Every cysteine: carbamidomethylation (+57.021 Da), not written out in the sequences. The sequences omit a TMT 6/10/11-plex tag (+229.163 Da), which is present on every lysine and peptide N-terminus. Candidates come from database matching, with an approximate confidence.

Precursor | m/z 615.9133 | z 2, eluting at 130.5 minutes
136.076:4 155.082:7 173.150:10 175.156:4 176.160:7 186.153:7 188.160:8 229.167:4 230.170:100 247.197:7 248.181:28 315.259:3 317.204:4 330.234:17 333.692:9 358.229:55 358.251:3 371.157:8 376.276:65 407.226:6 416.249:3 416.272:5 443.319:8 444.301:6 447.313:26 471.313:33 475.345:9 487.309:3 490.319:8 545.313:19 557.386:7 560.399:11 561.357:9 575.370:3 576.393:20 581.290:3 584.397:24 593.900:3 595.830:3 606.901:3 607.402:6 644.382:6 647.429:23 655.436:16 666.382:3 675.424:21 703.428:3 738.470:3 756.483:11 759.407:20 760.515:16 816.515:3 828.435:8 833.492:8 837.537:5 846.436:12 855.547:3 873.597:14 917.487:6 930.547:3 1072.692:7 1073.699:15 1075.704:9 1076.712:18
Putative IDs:
1) QILATVK, probability 80%
2) QIIATVK, probability 15%
Leucine and isoleucine cannot be told apart here.
Measured neutral mass: 1229.812 Da
Peaks accounted for, assuming the first:
230.170	tag ion
376.276	y1
358.229	b1
471.313	b2
584.397	b3
647.429	y4
576.393	y3
330.234	a1
760.515	y5
655.436	b4
873.597	y6
756.483	b5
475.345	y2
443.319	a2
607.402	precursor-NH3++
837.537	b6-H2O
855.547	b6
738.470	b5-H2O

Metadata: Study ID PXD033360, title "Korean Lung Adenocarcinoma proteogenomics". The sample under study is from Homo sapiens. Conditions of this sample: material: lung tissue; clinical group: never-smoker lung adenocarcinoma without EGFR or ALK alteration; extract: tryptic peptides, high-pH reversed-phase fraction, global proteome; fraction: 24. The peptides result from digestion with trypsin. Acquired on Q Exactive with HCD.